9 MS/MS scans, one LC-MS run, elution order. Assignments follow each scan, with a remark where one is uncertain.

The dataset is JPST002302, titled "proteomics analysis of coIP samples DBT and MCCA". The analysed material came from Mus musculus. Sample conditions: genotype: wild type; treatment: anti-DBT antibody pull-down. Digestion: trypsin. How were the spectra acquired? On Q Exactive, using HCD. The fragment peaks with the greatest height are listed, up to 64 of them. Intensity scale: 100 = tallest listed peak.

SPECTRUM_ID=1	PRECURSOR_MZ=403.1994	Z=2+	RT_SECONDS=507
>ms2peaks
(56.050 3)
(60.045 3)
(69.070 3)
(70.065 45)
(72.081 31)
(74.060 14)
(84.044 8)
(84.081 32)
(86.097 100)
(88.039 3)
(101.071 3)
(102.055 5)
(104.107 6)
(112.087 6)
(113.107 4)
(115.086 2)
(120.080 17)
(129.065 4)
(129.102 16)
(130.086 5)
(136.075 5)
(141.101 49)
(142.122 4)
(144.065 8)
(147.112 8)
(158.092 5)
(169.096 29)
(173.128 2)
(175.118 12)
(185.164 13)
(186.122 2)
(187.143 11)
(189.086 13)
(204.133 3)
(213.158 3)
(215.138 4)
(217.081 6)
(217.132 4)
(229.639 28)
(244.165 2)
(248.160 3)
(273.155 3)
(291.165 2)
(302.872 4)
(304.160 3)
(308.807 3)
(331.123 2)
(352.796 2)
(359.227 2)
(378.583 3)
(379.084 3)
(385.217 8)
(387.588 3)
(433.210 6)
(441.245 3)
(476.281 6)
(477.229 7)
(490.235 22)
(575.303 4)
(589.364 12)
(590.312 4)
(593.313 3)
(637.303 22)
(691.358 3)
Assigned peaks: 141.101 is a2, 70.065 is a1, 169.096 is b2, 490.235 is y6, 637.303 is y7, 120.080 is immonium F, 175.118 is y1, 112.087 is immonium R-NH3, 433.210 is y5, 158.092 is y1-NH3, 60.045 is immonium S
Top candidate: [Delta:H(2)C(2)]-AAFGGSGGR (prob. 85%)
Matched intensity: 33%
Backbone bonds with an ion: 4 of 8
Residues the ladder does not order: A1-A2, G5-G8

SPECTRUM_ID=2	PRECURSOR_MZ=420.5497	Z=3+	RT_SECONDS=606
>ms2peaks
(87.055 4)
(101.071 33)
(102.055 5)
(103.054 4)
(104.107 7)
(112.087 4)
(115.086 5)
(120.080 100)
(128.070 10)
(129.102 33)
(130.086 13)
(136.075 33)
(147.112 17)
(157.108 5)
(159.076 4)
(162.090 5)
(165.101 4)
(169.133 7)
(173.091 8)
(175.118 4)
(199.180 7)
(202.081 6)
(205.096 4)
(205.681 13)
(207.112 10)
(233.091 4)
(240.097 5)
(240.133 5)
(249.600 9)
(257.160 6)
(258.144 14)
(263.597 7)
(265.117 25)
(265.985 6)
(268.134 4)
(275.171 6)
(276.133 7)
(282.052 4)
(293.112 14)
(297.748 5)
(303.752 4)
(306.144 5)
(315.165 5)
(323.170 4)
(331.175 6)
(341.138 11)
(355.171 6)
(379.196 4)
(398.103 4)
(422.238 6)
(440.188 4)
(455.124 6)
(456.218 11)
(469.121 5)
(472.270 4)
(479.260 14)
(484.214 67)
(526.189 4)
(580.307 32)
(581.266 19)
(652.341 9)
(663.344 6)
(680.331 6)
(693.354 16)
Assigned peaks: 120.080 is immonium F, 484.214 is b4, 129.102 is y1-H2O, 101.071 is immonium Q, 580.307 is y5, 581.266 is b5, 147.112 is y1, 258.144 is y2-NH3, 479.260 is y4, 130.086 is y1-NH3, 456.218 is a4, 652.341 is a6, 276.133 is FQ internal, 355.171 is b3, 257.160 is y2-H2O, 422.238 is y3, 275.171 is y2, 680.331 is b6, 102.055 is immonium E, 306.144 is TGF internal, 240.133 is y4++, 112.087 is immonium R-NH3, 159.076 is TG internal, 205.096 is GF internal
Top candidate: D[Dehydrated]RTEPVTGFQK (prob. 40%); else DRT[Dehydrated]EPVTGFQK (prob. 35%); else DRTE[Dehydrated]PVTGFQK (prob. 10%)

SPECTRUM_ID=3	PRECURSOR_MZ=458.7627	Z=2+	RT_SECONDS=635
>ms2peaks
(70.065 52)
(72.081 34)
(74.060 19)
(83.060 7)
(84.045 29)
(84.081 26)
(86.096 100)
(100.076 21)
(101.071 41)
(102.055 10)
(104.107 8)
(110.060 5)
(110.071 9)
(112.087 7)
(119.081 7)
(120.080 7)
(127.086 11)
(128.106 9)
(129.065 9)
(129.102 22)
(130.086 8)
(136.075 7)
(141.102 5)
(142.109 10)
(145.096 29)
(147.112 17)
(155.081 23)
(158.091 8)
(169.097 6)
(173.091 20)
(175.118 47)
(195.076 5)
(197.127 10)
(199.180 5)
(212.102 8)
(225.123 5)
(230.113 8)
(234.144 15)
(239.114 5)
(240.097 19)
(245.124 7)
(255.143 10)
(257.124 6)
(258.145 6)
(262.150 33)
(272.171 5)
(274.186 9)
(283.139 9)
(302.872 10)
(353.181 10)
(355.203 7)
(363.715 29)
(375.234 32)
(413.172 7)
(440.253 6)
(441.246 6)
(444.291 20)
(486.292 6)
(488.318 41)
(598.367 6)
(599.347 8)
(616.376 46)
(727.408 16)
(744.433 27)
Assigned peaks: 86.096 is immonium L/I, 175.118 is y1, 616.376 is y5, 101.071 is immonium Q, 488.318 is y4, 262.150 is y2, 375.234 is y3, 363.715 is y6-H2O++, 84.045 is immonium Q-NH3, 145.096 is a2, 744.433 is y6, 155.081 is b2-H2O, 173.091 is b2, 74.060 is immonium T, 727.408 is y6-NH3, 283.139 is b3-H2O, 599.347 is y5-NH3, 230.113 is TQ internal, 212.102 is TQ-H2O internal, 158.091 is y1-NH3, 245.124 is y2-NH3, 112.087 is immonium R-NH3, 598.367 is y5-H2O, 257.124 is QQ internal
Top candidate: ATQQLLSR (prob. 99%)
Molecular formula: C38H69N13O13
Matched intensity: 57%
Backbone bonds with an ion: 6 of 7
Residues the ladder does not order: A1-T2

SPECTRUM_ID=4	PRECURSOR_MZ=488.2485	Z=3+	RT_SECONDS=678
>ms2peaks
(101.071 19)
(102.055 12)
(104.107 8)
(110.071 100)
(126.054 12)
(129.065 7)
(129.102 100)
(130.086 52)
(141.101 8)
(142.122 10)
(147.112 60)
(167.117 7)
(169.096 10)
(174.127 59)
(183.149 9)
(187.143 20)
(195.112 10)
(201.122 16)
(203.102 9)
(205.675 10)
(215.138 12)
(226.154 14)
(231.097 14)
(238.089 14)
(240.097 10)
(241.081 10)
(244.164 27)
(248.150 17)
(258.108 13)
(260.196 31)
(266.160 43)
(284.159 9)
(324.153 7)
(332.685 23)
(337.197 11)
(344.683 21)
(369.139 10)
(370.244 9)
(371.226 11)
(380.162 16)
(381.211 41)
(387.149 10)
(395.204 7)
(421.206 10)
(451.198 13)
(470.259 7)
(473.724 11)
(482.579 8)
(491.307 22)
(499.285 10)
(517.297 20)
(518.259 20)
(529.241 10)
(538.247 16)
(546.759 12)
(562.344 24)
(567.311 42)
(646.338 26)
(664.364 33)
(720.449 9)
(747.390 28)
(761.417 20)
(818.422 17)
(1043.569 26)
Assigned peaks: none made
Top candidate: no peptide assigned

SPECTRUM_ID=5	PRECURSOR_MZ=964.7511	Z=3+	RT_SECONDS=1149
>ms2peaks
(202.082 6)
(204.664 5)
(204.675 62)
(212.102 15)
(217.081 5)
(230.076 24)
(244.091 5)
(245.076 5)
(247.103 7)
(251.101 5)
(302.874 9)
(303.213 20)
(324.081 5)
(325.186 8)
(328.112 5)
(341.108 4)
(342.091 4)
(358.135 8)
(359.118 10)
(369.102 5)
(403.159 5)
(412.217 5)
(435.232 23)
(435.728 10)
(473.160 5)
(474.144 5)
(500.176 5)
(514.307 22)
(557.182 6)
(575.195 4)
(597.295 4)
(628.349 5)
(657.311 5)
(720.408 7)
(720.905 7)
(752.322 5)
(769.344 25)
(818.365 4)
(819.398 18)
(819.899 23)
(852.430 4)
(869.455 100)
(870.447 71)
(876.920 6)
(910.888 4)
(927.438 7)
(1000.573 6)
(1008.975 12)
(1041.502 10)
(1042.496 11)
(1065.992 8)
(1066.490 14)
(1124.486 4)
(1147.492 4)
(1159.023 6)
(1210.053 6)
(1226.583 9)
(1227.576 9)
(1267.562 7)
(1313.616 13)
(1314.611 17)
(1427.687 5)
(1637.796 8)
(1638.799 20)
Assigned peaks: 869.455 is y8, 230.076 is b2, 819.899 is y16++, 435.232 is y8++, 514.307 is y4, 303.213 is y2, 1638.799 is y16, 1314.611 is y13 isotope, 212.102 is NP internal, 1066.490 is y20++, 1313.616 is y13, 1008.975 is y19++, 1042.496 is y10 isotope, 1041.502 is y10, 359.118 is DQD internal, 1227.576 is y12 isotope, 1226.583 is y12, 358.135 is b3, 1267.562 is y23++, 927.438 is y18++, 876.920 is y17++, 1210.053 is y22++, 202.082 is a2, 557.182 is b5-NH3, 628.349 is y5, 403.159 is DTW internal, 244.091 is DQ internal, 473.160 is b4, 657.311 is y13++, 217.081 is DT internal, 341.108 is b3-NH3, 852.430 is y8-NH3
Top candidate: NDQDTWDYTNPN[Deamidated]LSGQGDPGSNPNKR as its M+1 isotope (prob. 40%); else NDQ[Deamidated]DTWDYTN[Deamidated]PNLSGQGDPGSNPNKR (prob. 35%); else NDQ[Deamidated]DTWDYTNPN[Deamidated]LSGQGDPGSNPNKR (prob. 10%)

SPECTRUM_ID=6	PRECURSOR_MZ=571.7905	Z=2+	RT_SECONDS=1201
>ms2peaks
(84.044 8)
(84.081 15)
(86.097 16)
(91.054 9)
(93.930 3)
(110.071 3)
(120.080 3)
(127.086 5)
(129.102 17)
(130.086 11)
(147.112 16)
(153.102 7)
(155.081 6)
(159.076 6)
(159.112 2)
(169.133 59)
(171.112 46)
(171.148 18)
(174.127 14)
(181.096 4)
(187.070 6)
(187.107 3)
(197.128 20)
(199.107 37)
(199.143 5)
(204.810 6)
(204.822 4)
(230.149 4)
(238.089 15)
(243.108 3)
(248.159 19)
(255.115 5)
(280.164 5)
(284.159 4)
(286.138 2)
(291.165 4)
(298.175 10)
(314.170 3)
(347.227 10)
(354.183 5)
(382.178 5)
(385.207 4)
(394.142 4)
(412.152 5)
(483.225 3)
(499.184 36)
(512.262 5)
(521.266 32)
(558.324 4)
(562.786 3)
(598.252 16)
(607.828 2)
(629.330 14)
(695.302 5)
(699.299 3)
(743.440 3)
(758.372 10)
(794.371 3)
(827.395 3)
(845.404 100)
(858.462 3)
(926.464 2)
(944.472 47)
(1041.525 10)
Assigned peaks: 845.404 is y7, 169.133 is PV-CO internal, 944.472 is y8, 171.112 is a2, 199.107 is b2, 521.266 is y9++, 197.128 is PV internal, 129.102 is y1-H2O, 147.112 is y1, 84.081 is immonium K-NH3, 130.086 is y1-NH3, 298.175 is b3, 758.372 is y6, 1041.525 is y9, 84.044 is immonium E-H2O, 512.262 is y9-H2O++, 280.164 is b3-H2O, 181.096 is b2-H2O, 385.207 is b4, 284.159 is PVS internal, 827.395 is y7-H2O, 110.071 is immonium H, 562.786 is prec-H2O++, 187.107 is VS internal, 120.080 is immonium F, 159.112 is VS-CO internal, 926.464 is y8-H2O
Top candidate: TPVSFTEHPK (prob. 75%)

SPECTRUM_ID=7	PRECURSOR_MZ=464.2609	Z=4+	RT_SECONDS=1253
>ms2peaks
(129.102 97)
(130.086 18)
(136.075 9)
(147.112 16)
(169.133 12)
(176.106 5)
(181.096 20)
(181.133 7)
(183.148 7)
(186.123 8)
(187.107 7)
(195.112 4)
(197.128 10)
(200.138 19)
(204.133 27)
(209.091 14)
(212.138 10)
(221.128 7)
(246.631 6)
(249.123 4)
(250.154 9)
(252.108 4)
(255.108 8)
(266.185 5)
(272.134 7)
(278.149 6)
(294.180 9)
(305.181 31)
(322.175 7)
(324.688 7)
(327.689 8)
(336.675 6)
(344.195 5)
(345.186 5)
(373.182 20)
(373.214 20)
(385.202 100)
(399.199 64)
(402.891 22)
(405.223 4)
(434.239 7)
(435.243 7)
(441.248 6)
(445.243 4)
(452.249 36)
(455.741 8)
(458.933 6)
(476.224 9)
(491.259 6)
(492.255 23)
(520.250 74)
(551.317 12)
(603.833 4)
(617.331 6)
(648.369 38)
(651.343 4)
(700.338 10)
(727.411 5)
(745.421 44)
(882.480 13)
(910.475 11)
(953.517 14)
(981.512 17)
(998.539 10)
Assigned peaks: 129.102 is y1-H2O, 520.250 is b4, 399.199 is b7++, 745.421 is y7, 648.369 is y6, 452.249 is y4, 305.181 is y3, 204.133 is y2, 492.255 is a4, 402.891 is b11+++, 181.096 is PT[Dehydrated] internal, 373.182 is b3, 373.214 is y7++, 200.138 is AK internal, 130.086 is y1-NH3, 981.512 is b9, 147.112 is y1, 953.517 is a9, 882.480 is a8, 551.317 is y5, 169.133 is PV-CO internal, 910.475 is b8, 197.128 is PV internal, 700.338 is b6, 294.180 is T[Dehydrated]PI internal, 455.741 is b8++, 255.108 is b2-NH3, 186.123 is y2-H2O, 272.134 is b2, 435.243 is b12+++, 434.239 is y4-H2O, 324.688 is y6++, 187.107 is y2-NH3, 221.128 is TF-CO internal, 491.259 is b9++, 441.248 is PPVF internal, 278.149 is PT[Dehydrated]P internal, 344.195 is PVF internal, 345.186 is a3, 727.411 is y7-H2O, 195.112 is PP internal, 603.833 is b11++, 405.223 is RTF internal, 445.243 is PVFT internal, 249.123 is TF internal
Top candidate: DRTFPT[Dehydrated]PIAKPPVFTGK (prob. 85%)
Molecular formula: C88H136N22O22
Matched intensity: 78%
Backbone bonds with an ion: 14 of 16
Residues the ladder does not order: D1-R2, P5-T6

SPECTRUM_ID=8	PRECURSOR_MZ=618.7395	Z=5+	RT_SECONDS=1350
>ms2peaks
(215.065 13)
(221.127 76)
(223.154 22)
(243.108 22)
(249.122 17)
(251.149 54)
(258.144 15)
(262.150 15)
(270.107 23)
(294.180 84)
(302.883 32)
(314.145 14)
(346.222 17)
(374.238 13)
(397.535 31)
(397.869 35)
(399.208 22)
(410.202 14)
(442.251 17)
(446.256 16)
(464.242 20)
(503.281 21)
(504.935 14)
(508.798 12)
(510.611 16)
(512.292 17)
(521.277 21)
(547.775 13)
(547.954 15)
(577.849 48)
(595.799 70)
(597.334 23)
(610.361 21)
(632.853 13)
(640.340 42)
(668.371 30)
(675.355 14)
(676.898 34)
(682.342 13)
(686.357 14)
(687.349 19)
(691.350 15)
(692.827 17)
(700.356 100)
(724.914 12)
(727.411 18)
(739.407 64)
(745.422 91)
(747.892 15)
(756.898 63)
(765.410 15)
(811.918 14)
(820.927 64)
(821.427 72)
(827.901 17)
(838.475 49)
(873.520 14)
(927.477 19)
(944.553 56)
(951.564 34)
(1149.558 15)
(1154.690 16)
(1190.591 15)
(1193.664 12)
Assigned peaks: 503.281 is y8-NH3++, 512.292 is b5, 811.918 is y13-NH3++
Top candidate: IQQAAATAGLAPIELC[Carbamidomethyl]DRVSAQFLQLFR as its M+2 isotope (prob. 20%); else IQQAAATAGLAPIELC[Carbamidomethyl]DRVSAQFLQ[Deamidated]LFR as its M+1 isotope (prob. 10%); else IQQAAATAGLAPIELC[Carbamidomethyl]DRVSAQ[Deamidated]FLQLFR as its M+1 isotope (prob. 5%)

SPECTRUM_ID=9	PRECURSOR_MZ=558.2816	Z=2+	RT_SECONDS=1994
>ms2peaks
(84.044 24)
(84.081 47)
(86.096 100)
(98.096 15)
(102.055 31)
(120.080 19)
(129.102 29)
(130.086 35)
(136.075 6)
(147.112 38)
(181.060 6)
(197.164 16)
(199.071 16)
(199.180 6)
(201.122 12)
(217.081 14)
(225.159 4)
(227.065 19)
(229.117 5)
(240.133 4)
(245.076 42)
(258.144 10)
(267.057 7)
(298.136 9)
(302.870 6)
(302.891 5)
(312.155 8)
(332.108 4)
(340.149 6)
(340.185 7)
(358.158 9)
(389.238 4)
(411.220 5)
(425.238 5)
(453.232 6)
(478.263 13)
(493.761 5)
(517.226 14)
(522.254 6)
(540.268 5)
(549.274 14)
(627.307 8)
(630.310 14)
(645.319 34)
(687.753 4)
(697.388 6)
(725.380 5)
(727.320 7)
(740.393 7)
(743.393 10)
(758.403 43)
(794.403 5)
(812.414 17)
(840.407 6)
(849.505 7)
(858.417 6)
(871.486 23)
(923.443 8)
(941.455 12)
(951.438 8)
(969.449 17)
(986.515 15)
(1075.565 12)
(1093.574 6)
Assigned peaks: none made
Top candidate: no peptide assigned